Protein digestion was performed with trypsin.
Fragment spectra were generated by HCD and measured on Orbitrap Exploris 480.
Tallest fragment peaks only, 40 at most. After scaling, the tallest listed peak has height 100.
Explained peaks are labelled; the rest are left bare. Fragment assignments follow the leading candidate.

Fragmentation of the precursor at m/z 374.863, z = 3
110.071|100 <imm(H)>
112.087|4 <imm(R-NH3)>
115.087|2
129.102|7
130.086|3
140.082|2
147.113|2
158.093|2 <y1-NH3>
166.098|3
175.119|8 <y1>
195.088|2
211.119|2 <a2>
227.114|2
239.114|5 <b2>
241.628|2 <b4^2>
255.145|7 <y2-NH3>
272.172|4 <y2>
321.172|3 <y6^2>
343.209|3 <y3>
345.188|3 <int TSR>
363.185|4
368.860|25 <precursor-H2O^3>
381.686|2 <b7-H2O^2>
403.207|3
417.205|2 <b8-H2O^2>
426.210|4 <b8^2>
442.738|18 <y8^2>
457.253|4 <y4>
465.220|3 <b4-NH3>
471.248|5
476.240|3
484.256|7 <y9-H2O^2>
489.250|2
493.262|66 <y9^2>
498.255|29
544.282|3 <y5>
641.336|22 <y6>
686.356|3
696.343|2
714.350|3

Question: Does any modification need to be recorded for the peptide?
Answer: The answer is no.

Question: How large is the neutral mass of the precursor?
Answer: First m/z − 1.00728, then × 3: 1121.567 Da.

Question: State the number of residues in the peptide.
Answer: A total of 10 residues.

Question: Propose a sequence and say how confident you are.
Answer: HTSRPSNAPR - 0.99

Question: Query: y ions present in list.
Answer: y1, y2, y3, y4, y5, y6, y8 and y9.

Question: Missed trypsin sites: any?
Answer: None were missed.

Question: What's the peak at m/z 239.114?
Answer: m/z: 239.114 | Ion: b2 | Description: the first 2 residues (HT), charge 1+

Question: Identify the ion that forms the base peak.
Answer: The peak at m/z 110.071 belongs to imm(H), i.e. the immonium ion of histidine.